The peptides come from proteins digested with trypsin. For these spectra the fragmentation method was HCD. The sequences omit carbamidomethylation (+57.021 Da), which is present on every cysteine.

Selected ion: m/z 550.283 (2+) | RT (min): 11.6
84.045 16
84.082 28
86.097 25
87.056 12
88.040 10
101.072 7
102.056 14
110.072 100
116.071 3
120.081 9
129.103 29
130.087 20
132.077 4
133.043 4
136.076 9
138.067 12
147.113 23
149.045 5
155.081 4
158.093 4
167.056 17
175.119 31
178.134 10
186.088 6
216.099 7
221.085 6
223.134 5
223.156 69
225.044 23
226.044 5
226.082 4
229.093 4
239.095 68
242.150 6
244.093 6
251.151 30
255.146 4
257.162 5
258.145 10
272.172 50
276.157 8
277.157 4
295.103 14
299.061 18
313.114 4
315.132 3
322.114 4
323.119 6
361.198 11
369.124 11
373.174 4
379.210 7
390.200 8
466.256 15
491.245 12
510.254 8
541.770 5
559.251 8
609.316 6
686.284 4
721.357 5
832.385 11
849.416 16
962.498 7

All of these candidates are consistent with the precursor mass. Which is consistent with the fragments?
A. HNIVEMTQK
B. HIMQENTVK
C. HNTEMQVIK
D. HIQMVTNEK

Answer: D (HIQMVTNEK). b and y ions matched in the spectrum: 2 for A, 5 for B, 2 for C and 11 for D.

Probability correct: 99%
Explained peaks:
y1 147.113
y2 276.157
y3 390.200
y4 491.245
y6 721.357
y7 849.416
y8 962.498
b2 251.151
b3 379.210
b4 510.254
b5 609.316
y1-18 129.103
y1-17 130.087
y2-18 258.145
y3-17 373.174
y7-17 832.385
b3-18 361.198
a2 223.156
p-17(2+) 541.770
TN internal 216.099
NE-18 internal 226.082
IQ internal 242.150
NE internal 244.093
imm E-18 84.045
imm K-17 84.082
imm L/I 86.097
imm N 87.056
imm Q 101.072
imm E 102.056
imm H 110.072